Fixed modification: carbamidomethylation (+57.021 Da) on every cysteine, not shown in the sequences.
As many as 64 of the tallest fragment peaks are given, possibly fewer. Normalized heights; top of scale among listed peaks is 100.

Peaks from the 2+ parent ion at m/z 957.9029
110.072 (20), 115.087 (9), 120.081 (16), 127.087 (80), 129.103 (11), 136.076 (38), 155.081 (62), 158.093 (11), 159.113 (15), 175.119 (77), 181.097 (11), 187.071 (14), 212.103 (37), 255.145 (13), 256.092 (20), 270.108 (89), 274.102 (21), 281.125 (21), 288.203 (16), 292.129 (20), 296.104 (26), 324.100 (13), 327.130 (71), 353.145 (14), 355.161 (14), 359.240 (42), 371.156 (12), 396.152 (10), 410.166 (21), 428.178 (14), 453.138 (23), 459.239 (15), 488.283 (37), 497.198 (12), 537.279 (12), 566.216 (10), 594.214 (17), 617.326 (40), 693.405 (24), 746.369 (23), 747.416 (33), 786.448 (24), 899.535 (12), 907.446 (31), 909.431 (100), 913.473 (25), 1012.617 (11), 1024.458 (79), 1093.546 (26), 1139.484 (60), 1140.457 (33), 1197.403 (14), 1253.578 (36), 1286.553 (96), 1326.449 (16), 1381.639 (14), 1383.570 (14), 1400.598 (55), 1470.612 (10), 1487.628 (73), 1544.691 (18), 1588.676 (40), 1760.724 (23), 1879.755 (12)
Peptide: GPGDTSNFDDYEEEALR
Match confidence: 99%
Intensity explained: 68% | Organism: Spodoptera frugiperda | Residues the ladder does not order: G1-P2
Labelled peaks:
| m/z | ion |
|---|---|
| 909.431 | y7 |
| 1286.553 | y10 |
| 270.108 | internal-PGD |
| 127.087 | a2 |
| 1024.458 | y8 |
| 175.119 | y1 |
| 1487.628 | y12 |
| 327.130 | b4 |
| 155.081 | b2 |
| 1139.484 | y9 |
| 1400.598 | y11 |
| 359.240 | y3 |
| 1588.676 | y13 |
| 617.326 | y5 |
| 136.076 | imm Y |
| 212.103 | b3 |
| 488.283 | y4 |
| 1760.724 | y15 |
| 746.369 | y6 |
| 274.102 | internal-GDT |
| 410.166 | b5-H2O |
| 256.092 | internal-GDT-H2O |
| 120.081 | imm F |
| 288.203 | y2 |
| 428.178 | b5 |
| 1383.570 | y11-NH3 |
| 497.198 | b6-H2O |
| 371.156 | internal-PGDT |
| 158.093 | y1-NH3 |
| 1470.612 | y12-NH3 |

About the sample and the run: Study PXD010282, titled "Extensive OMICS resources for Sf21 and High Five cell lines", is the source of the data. Species in the dataset: Spodoptera frugiperda and Trichoplusia ni. Sample conditions: strain: Sf21; material: cells; extract: tryptic peptides, high pH reversed-phase prefractionated; method: MaxQuant Andromeda peak list, HCD FTMS. Proteins were proteolysed with trypsin. The software merged each recognised isotope cluster into one peak at charge 1.